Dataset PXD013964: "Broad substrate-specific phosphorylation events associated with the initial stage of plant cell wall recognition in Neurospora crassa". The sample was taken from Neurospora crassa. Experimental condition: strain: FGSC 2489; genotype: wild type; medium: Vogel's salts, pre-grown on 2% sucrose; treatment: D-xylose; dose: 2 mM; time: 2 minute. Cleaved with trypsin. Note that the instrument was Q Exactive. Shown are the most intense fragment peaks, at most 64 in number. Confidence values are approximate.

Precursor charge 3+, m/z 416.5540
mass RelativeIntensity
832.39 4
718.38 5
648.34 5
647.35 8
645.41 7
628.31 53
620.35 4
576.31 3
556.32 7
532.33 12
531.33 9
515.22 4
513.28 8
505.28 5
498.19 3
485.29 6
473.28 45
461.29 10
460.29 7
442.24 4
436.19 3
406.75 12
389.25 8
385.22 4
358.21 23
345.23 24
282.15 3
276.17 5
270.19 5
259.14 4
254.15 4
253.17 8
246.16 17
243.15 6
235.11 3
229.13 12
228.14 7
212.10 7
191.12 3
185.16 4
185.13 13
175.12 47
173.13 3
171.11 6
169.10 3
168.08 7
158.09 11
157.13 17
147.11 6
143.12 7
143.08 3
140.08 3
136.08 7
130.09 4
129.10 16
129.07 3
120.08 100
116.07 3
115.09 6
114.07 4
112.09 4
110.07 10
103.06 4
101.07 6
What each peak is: imm(F) at 120.08, b6 at 628.31, y1 at 175.12, y5 at 473.28, y3 at 345.23, y2 at 246.16, y2-NH3 at 229.13, y1-NH3 at 158.09, b5 at 513.28, b2-NH3 at 253.17, AV-CO internal at 143.12, GAV internal at 228.14, GA-CO internal at 101.07, AV internal at 171.11, b2 at 270.19, y6 at 620.35, imm(R-NH3) at 112.09, b3 at 385.22, b4 at 442.24, GA internal at 129.07
Interpretation: IRDGADFGAVAR [firm]
Modified residues: none | Formula: C53H86N18O17 | Precursor error: -1.3 ppm | Matched intensity: 56% | Protein's organism: Neurospora crassa | Neutral mass: 1246.640 Da